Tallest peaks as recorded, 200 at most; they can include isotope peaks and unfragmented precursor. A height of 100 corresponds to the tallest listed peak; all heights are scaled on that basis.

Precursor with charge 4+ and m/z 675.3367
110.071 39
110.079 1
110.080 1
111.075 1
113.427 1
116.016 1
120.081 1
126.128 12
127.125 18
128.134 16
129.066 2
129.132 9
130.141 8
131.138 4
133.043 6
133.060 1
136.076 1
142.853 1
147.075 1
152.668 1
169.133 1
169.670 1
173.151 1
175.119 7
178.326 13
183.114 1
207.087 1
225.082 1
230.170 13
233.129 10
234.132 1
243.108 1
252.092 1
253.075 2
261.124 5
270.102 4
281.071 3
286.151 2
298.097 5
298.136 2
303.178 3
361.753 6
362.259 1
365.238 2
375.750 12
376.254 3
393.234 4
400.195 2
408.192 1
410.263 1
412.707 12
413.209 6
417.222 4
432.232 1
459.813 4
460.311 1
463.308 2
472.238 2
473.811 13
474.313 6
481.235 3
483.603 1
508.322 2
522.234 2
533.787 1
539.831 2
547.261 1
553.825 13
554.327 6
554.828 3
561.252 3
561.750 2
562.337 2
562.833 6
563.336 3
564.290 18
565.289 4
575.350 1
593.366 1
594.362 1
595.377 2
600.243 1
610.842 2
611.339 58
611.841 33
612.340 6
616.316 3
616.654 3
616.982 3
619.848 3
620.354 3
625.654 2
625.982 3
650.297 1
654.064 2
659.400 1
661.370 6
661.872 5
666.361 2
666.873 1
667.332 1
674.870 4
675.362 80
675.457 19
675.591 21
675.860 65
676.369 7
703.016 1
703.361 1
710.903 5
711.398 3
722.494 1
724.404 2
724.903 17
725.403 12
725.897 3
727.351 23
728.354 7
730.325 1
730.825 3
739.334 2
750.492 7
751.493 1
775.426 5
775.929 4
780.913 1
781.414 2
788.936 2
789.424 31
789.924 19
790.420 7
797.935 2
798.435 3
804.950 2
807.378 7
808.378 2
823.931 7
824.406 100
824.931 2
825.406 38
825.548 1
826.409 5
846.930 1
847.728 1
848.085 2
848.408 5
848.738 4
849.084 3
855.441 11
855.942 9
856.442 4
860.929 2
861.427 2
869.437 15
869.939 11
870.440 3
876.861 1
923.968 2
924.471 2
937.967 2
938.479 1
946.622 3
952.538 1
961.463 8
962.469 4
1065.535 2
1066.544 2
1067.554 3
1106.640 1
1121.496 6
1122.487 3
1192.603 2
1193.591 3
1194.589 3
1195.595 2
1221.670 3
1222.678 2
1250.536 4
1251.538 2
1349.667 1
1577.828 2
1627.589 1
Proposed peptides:
1. (+229.16)-YK(+229.16)PVC(+57.02)N(+0.98)QVEC(+57.02)HPYFNQR	99%
Modified residues: a TMT 6/10/11-plex tag on the N-terminus, a TMT 6/10/11-plex tag on K2, carbamidomethylation on C5, deamidation on N6 and carbamidomethylation on C10; Calculated monoisotopic mass: 2697.3198 Da; Bonds covered: 14 of 16; Order not shown by the fragments: P3-V4, Q7-V8
Peak annotations: 175.119 -> y1, 303.178 -> y2, 417.222 -> y3, 564.290 -> y4, 727.351 -> y5, 824.406 -> y6, 412.707 -> y6^2, 961.463 -> y7, 481.235 -> y7^2, 1121.496 -> y8, 561.252 -> y8^2, 1250.536 -> y9, 739.334 -> y11^2, 876.861 -> y13^2, 393.234 -> b1, 750.492 -> b2, 375.750 -> b2^2, 946.622 -> b4, 473.811 -> b4^2, 1106.640 -> b5, 553.825 -> b5^2, 1221.670 -> b6, 611.339 -> b6^2, 724.903 -> b8^2, 1577.828 -> b9, 789.424 -> b9^2, 869.437 -> b10^2, 937.967 -> b11^2, 625.654 -> b11^3, 286.151 -> y2-NH3, 400.195 -> y3-NH3, 547.261 -> y4-NH3, 807.378 -> y6-NH3, 730.325 -> y11-H2O^2, 730.825 -> y11-NH3^2, 666.361 -> b7-H2O^2, 780.913 -> b9-NH3^2, 860.929 -> b10-NH3^2, 365.238 -> a1, 722.494 -> a2, 1349.667 -> precursor^2, 233.129 -> internal PY-CO, 243.108 -> internal NQ, 261.124 -> internal PY, 270.102 -> internal C(+57.02)H-CO, 298.097 -> internal C(+57.02)H, 408.192 -> internal PYF, 522.234 -> internal PYFN, 600.243 -> internal PVC(+57.02)N(+0.98)Q, 650.297 -> internal PYFNQ, 110.071 -> immonium H, 120.081 -> immonium F, 133.043 -> immonium C(cam), 136.076 -> immonium Y, 230.170 -> intact tag, 126.128 -> reporter, 127.125 -> reporter, 128.134 -> reporter, 129.132 -> reporter, 130.141 -> reporter, 131.138 -> reporter, 111.075 -> immonium H+i, 234.132 -> internal PY-CO+i, 376.254 -> b2^2+i, 413.209 -> y6^2+i, 474.313 -> b4^2+i, 554.327 -> b5^2+i, 554.828 -> b5^2+2i, 561.750 -> y8^2+i, 565.289 -> y4+i, 611.841 -> b6^2+i, 612.340 -> b6^2+2i, 725.403 -> b8^2+i, 728.354 -> y5+i, 751.493 -> b2+i, 781.414 -> b9-NH3^2+i, 789.924 -> b9^2+i, 790.420 -> b9^2+2i, 808.378 -> y6-NH3+i, 825.406 -> y6+i, 826.409 -> y6+2i, 861.427 -> b10-NH3^2+i, 869.939 -> b10^2+i, 870.440 -> b10^2+2i, 962.469 -> y7+i, 1222.678 -> b6+i, 1251.538 -> y9+i

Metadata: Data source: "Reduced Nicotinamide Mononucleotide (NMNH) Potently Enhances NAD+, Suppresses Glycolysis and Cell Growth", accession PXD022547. Origin (species): Homo sapiens. Recorded for this sample: material: cultured cells. The proteins had been digested by trypsin. Mass spectrometer Orbitrap Fusion Lumos, fragmentation HCD.